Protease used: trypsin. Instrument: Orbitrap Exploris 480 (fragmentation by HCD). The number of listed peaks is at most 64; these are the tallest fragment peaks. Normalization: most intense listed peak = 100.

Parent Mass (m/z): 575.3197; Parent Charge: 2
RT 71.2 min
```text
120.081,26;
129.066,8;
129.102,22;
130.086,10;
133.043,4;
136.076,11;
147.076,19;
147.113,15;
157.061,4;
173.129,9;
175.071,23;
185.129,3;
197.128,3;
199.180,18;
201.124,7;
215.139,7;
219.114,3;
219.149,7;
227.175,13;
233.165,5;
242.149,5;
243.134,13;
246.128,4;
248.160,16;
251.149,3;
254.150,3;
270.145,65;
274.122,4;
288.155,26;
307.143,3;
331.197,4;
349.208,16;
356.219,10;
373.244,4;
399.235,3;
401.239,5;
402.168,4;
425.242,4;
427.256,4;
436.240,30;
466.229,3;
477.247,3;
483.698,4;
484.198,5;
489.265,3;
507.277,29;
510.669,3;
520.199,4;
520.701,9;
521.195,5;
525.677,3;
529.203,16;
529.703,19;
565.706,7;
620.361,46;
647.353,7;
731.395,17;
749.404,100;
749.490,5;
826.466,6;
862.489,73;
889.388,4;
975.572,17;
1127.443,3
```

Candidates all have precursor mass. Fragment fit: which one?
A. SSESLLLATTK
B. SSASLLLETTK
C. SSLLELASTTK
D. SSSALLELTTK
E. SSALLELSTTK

C
Matched ions (b and y): 5 for A, 5 for B, 12 for C, 5 for D and 6 for E.

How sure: 0.99
Ion assignments: 129.10 is y1-H2O; 130.09 is y1-NH3; 147.08 is a2; 147.11 is y1; 157.06 is b2-H2O; 173.13 is internal-SL-CO; 175.07 is b2; 185.13 is internal-LA; 199.18 is internal-LL-CO; 201.12 is internal-SL; 215.14 is internal-LE-CO; 227.18 is internal-LL; 243.13 is internal-LE; 248.16 is y2; 270.15 is b3-H2O; 288.16 is b3; 331.20 is y3-H2O; 349.21 is y3; 356.22 is internal-LLE; 373.24 is a4; 401.24 is b4; 427.26 is internal-LELA; 436.24 is y4; 489.27 is y5-H2O; 507.28 is y5; 620.36 is y6; 731.40 is y7-H2O; 749.40 is y7; 862.49 is y8; 975.57 is y9